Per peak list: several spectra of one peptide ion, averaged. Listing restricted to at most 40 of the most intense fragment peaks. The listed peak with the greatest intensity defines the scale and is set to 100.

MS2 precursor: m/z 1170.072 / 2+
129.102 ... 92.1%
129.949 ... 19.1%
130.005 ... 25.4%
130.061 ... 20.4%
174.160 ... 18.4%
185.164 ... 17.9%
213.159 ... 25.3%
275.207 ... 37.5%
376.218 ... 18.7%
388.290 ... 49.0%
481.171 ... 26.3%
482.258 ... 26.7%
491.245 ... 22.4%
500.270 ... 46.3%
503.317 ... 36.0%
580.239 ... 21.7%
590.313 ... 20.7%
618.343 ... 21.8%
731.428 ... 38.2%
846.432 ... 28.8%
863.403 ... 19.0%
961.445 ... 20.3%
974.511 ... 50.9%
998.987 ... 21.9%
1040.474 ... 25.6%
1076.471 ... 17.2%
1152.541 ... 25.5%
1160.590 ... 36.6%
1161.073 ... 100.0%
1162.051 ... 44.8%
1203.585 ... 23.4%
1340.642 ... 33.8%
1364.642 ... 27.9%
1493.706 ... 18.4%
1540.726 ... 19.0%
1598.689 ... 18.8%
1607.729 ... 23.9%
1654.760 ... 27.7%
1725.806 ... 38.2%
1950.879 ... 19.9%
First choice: none found

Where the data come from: Material from Escherichia coli was analysed. Fragmentation method: HCD.